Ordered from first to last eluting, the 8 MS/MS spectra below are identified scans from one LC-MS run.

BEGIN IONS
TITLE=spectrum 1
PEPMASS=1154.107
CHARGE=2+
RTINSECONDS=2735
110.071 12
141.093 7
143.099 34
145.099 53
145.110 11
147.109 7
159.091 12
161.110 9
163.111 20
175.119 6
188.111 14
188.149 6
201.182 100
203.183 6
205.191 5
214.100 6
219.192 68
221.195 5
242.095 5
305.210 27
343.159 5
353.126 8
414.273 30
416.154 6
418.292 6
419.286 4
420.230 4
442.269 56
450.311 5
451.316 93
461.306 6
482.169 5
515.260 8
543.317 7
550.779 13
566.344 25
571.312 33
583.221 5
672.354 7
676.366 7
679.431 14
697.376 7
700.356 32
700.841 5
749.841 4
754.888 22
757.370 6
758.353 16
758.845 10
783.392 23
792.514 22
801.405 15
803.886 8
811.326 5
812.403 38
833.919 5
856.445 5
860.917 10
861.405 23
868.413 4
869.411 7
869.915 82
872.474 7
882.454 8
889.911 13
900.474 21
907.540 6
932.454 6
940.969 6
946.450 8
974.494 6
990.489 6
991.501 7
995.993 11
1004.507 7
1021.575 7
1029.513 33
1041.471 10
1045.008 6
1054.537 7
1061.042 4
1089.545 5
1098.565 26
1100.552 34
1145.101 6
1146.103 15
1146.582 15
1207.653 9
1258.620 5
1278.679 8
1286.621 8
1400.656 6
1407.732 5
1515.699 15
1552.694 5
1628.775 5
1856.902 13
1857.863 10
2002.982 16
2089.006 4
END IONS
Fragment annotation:
110.071 immonium H
159.091 immonium W
305.210 cleaved tag
343.159 NDL internal
414.273 a1
416.154 WND internal
442.269 b1
451.316 y1
543.317 a2
550.779 b7++
566.344 y2
571.312 b2
672.354 a3
679.431 y3
700.356 b3
700.841 b9++
749.841 b10-NH3++
758.353 b10++
783.392 b4-H2O
792.514 y4
801.405 b4
872.474 a5
882.454 b5-H2O
900.474 b5
907.540 y5
1021.575 y6
1029.513 b6
1100.552 b7
1145.101 parent-H2O++
1207.653 y7
1278.679 y8
1286.621 b8
1400.656 b9
1407.732 y9
1515.699 b10
1628.775 b11
1856.902 b13
Match: [+304.2054]-HEETVEAWNDLLDK[+304.2054]
How sure: 99%
PTMs: an iTRAQ 8-plex tag on the N-terminus and an iTRAQ 8-plex tag on K14
Molecular formula: C88[13C]14H159N25[15N]2O33
Order taken from the database: none

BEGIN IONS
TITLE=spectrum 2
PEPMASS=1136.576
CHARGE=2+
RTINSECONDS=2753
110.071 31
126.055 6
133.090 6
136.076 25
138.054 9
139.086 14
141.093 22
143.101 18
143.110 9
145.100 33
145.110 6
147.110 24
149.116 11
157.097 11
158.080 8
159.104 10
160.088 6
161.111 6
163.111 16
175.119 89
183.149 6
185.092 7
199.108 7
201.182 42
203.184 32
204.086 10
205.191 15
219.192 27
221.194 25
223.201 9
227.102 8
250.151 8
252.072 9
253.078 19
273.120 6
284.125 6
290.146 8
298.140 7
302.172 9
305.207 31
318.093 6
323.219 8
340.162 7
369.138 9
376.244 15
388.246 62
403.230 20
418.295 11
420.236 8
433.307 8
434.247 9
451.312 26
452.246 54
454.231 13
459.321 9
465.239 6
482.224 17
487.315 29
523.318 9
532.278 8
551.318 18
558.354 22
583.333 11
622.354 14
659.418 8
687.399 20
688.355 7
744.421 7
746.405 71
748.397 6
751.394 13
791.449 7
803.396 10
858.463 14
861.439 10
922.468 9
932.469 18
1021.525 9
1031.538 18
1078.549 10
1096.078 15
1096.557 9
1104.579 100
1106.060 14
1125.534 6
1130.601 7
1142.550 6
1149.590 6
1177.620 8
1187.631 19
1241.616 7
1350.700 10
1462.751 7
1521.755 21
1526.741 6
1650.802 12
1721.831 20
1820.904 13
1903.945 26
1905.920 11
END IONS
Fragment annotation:
136.076 immonium Y
175.119 y1
273.120 y2-NH3
290.146 y2
403.230 y3
452.246 b1
487.315 b2-CH4SO
523.318 a2
532.278 y4
551.318 b2
558.354 b3-CH4SO
622.354 b3
687.399 b4-CH4SO
744.421 b5-CH4SO
746.405 y6
751.394 b4
858.463 b6-CH4SO
861.439 y7
922.468 b6
932.469 y8
1021.525 b7-CH4SO
1031.538 y9
1078.549 b8-CH4SO
1104.579 parent-CH4SO++
1125.534 b8-NH3
1130.601 y10
1142.550 b8
1177.620 b9-CH4SO
1187.631 y11
1241.616 b9
1350.700 y12
1462.751 b12-CH4SO
1521.755 y14
1526.741 b12
1650.802 y15
1721.831 y16
1820.904 y17
Match: [+304.2054]-M[+15.9949]VAEGNYGVVADTLEIDR
How sure: 99%
PTMs: an iTRAQ 8-plex tag on the N-terminus and oxidation on M1
Molecular formula: C90[13C]7H158N25[15N]O34S
Organism: Penaeus vannamei
Order taken from the database: G5-N6, T13-L14

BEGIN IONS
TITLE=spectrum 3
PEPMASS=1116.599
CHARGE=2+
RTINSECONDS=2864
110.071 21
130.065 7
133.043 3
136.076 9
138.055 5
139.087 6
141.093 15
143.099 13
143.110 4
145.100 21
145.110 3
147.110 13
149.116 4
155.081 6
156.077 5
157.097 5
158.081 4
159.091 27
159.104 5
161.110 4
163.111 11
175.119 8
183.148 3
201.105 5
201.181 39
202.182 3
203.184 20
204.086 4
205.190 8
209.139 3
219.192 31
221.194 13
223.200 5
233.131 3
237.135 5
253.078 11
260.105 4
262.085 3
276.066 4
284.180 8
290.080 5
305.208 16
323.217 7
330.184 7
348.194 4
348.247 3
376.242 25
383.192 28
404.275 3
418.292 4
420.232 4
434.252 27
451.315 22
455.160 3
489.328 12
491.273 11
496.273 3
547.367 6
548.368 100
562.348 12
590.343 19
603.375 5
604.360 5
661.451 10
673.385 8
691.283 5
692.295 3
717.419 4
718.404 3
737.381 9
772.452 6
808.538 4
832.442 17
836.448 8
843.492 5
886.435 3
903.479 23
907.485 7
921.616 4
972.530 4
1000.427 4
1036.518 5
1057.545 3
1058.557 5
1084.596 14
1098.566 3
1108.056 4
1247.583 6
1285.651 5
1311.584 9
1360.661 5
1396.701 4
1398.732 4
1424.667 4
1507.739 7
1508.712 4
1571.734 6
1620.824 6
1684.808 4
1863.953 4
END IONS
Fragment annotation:
133.043 immonium C(cam)
434.252 b1
451.315 y1
491.273 b2
548.368 y2
562.348 a3
590.343 b3
661.451 y3
673.385 b4-CH4SO
737.381 b4
772.452 b5-CH4SO
836.448 b5
907.485 b6
921.616 y5
972.530 b7-CH4SO
1036.518 b7
1084.596 parent-CH4SO++
1247.583 b9-CH4SO
1311.584 b9
1360.661 b10-CH4SO
1424.667 b10
1507.739 b11-CH4SO
1571.734 b11
1620.824 b12-CH4SO
1684.808 b12
Match: [+304.2054]-EGVM[+15.9949]VAEC[+57.0215]DLFLPK[+304.2054]
How sure: 99%
PTMs: an iTRAQ 8-plex tag on the N-terminus, oxidation on M4, carbamidomethylation on C8 and an iTRAQ 8-plex tag on K14
Molecular formula: C85[13C]14H162N22[15N]2O29S2
Organism: Penaeus vannamei
Order taken from the database: C8-D9

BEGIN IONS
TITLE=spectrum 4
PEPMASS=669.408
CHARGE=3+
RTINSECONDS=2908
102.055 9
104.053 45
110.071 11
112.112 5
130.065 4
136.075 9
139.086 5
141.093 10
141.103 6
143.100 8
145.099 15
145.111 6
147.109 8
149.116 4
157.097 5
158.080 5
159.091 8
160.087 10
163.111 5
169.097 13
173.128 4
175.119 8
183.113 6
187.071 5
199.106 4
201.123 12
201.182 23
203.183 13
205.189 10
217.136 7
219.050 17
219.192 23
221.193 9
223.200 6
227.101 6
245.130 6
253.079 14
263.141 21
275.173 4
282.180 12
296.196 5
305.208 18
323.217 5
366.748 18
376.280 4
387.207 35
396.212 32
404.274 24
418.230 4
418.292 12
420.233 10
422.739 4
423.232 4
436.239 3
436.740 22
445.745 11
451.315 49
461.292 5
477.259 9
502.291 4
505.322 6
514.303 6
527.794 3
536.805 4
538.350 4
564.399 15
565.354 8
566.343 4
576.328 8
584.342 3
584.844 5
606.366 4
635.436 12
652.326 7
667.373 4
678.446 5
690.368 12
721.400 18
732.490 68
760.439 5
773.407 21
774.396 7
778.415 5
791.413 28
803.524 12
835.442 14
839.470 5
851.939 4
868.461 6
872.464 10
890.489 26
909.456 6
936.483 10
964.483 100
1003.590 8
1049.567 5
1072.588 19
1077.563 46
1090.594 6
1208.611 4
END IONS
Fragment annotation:
282.180 LAP internal
366.748 y4++
451.315 y1
477.259 b2
564.399 y2
576.328 b3
635.436 y3
690.368 b4
732.490 y4
773.407 b5-H2O
774.396 b5-NH3
791.413 b5
803.524 y5
872.464 b6-H2O
890.489 b6
1072.588 b8-H2O
1090.594 b8
Match: [+304.2054]-GDVNTVISLAPALK[+304.2054]
How sure: 99%
PTMs: an iTRAQ 8-plex tag on the N-terminus and an iTRAQ 8-plex tag on K14
Molecular formula: C76[13C]14H156N22[15N]2O26
Order taken from the database: G1-D2, I7-S8

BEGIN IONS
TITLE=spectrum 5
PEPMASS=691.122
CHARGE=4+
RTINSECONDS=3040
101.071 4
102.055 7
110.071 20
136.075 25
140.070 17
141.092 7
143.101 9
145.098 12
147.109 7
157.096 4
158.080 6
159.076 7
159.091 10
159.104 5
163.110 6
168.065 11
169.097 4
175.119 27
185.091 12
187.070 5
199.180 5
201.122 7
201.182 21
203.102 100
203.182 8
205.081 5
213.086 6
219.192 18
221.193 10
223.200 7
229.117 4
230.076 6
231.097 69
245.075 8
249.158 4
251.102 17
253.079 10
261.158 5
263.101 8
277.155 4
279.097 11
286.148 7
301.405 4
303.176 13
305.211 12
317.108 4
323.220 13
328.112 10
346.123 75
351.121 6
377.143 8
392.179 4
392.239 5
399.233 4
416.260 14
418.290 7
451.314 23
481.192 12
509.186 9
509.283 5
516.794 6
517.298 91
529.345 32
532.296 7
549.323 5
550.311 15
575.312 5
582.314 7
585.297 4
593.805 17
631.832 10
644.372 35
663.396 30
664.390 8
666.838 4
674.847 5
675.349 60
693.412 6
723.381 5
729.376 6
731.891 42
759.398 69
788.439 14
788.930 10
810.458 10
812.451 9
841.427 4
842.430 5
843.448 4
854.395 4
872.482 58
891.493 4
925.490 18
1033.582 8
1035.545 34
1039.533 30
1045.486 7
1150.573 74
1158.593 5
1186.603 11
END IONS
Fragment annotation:
102.055 immonium E
305.211 cleaved tag
317.108 SND internal
377.143 FDN internal
392.239 b1
451.314 y1
517.298 y6++
532.296 b3-H2O
550.311 b3
631.832 y8++
663.396 b4
666.838 y9-NH3++
675.349 y9++
723.381 y10-NH3++
731.891 y10++
788.439 y11++
810.458 b5
925.490 b6
1033.582 y6
1039.533 b7
1186.603 b8
Match: [+304.2054]-SGTIFDNFLISNDPEEARK[+304.2054]
How sure: 99%
PTMs: an iTRAQ 8-plex tag on the N-terminus and an iTRAQ 8-plex tag on K19
Molecular formula: C108[13C]14H193N31[15N]2O39
Order taken from the database: G2-T3, N12-D13, P14-R18

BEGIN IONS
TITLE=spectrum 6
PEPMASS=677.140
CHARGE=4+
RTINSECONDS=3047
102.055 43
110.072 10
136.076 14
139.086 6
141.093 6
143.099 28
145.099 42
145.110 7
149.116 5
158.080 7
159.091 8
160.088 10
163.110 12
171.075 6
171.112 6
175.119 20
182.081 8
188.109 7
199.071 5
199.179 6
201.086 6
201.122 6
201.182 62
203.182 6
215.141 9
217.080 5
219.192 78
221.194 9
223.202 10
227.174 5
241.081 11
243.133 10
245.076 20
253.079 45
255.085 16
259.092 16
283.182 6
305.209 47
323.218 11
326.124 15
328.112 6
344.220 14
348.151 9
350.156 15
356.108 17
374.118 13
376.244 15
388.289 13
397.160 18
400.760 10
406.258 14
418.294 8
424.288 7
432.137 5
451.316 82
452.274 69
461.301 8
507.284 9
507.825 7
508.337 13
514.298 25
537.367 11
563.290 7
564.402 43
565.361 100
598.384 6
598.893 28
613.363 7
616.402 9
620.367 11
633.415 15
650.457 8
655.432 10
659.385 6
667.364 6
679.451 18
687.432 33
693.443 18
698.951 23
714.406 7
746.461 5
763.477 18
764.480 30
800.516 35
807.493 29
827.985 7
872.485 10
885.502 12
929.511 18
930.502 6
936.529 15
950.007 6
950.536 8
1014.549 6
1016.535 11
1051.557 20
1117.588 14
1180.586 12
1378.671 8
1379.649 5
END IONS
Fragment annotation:
102.055 immonium E
305.209 cleaved tag
356.108 EED-H2O internal
374.118 EED internal
424.288 a1
451.316 y1
452.274 b1
537.367 a2
564.402 y2
565.361 b2
598.893 y5++
650.457 a3
655.432 y6++
693.443 y3
698.951 y7++
714.406 y13+++
746.461 y4-H2O
763.477 y8++
764.480 y4
807.493 b4
827.985 y9++
885.502 y10++
936.529 b5
1014.549 y12++
1051.557 b6
1180.586 b7
1378.671 b9-H2O
Match: [+304.2054]-FLIEEDEESLK[+304.2054]AELK[+304.2054]
How sure: 99%
PTMs: an iTRAQ 8-plex tag on the N-terminus, an iTRAQ 8-plex tag on K11 and an iTRAQ 8-plex tag on K15
Molecular formula: C101[13C]21H201N26[15N]3O38
Order taken from the database: none

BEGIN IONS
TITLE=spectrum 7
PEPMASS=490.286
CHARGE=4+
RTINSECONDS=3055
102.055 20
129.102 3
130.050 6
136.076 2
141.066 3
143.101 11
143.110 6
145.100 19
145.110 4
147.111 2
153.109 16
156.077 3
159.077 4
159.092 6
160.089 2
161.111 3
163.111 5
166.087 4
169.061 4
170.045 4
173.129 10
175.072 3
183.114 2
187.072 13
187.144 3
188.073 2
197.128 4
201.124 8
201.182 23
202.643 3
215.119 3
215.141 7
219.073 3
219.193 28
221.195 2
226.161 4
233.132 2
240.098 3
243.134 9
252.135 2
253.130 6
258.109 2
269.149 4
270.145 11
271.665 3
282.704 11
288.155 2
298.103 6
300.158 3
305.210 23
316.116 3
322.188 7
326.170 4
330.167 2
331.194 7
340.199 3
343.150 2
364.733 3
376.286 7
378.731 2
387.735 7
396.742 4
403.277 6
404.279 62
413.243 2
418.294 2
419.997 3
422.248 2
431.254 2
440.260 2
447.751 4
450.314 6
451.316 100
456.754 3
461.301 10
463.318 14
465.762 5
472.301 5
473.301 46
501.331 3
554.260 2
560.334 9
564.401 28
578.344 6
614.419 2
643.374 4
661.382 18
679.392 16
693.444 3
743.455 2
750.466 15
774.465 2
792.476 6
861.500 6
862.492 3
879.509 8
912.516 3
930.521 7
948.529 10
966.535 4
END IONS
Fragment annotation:
102.055 immonium E
159.077 EG-CO internal
169.061 EG-H2O internal
173.129 LS-CO internal
175.072 SS internal
183.114 LS-H2O internal
187.072 EG internal
187.144 TL-CO internal
188.073 EG internal iso1
197.128 TL-H2O internal
201.124 LS internal
215.141 TL internal
226.161 y1++
243.134 LE internal
270.145 LSS-H2O internal
282.704 y2++
288.155 LSS internal
298.103 EGE-H2O internal
305.210 cleaved tag
316.116 EGE internal
330.167 SLE internal
376.286 a1
404.279 b1
431.254 y5-H2O++
440.260 y5++
451.316 y1
463.318 a2
473.301 b2-H2O
560.334 b3-H2O
564.401 y2
578.344 b3
661.382 b4-H2O
679.392 b4
693.444 y3
750.466 y4
774.465 b5-H2O
792.476 b5
861.500 b6-H2O
879.509 b6
948.529 b7-H2O
966.535 b7
Match: [+304.2054]-VSSTLSSLEGELK[+304.2054]
How sure: 99%
PTMs: an iTRAQ 8-plex tag on the N-terminus and an iTRAQ 8-plex tag on K13
Molecular formula: C71[13C]14H148N20[15N]2O29
Order taken from the database: none

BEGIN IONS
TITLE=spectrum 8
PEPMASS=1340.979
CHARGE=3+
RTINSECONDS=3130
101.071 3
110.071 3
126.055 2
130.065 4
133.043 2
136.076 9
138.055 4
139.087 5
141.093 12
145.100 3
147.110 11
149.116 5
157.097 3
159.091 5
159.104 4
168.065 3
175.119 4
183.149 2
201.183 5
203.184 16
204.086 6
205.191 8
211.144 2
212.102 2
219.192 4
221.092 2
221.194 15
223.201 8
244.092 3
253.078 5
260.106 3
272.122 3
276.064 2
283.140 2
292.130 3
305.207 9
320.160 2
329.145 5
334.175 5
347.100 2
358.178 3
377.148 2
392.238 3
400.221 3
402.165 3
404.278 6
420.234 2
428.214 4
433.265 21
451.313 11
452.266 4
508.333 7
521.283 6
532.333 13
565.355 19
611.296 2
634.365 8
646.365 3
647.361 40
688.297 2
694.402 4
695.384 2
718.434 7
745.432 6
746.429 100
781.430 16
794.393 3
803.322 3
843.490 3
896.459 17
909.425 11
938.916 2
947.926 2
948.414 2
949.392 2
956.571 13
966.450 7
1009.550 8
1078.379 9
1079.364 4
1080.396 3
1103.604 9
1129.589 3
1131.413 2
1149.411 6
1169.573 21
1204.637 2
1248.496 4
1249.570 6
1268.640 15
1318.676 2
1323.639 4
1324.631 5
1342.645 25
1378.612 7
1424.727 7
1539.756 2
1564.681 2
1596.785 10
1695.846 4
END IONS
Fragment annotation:
101.071 immonium Q
133.043 immonium C(cam)
136.076 immonium Y
157.097 VG internal
183.149 PI-CO internal
211.144 PI internal
221.092 YG internal
244.092 EGG internal
260.106 VC[+57.0215] internal
276.064 DC[+57.0215] internal
320.160 VYG internal
334.175 AVY internal
347.100 C[+57.0215]DA internal
358.178 PIM[+15.9949] internal
433.265 b1
451.313 y1
508.333 y2
532.333 b2
565.355 y3
647.361 b3
694.402 y4
718.434 a4
746.429 b4
781.430 y5
843.490 b5
896.459 y6
956.571 b6
1009.550 y7
1103.604 b7
1169.573 y8
1204.637 b8
1268.640 y9
1318.676 b9
1424.727 y11
Match: [+304.2054]-QVDVPIM[+15.9949]TNDDC[+57.0215]DAVYGIVGNGVVC[+57.0215]IDSEGGK[+304.2054]
How sure: 99%
PTMs: an iTRAQ 8-plex tag on the N-terminus, oxidation on M7, carbamidomethylation on C12, carbamidomethylation on C25 and an iTRAQ 8-plex tag on K32
Molecular formula: C155[13C]14H274N44[15N]2O60S3
Organism: Penaeus vannamei
Order taken from the database: D10-N21, G22-V23

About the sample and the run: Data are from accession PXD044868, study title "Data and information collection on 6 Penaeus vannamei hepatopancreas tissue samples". Source organism: Penaeus vannamei. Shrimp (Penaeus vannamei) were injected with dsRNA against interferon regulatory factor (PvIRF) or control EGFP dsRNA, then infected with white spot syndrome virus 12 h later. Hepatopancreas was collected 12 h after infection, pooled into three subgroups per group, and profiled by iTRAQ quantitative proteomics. Proteins were proteolysed with trypsin. Which instrument? Q Exactive HF.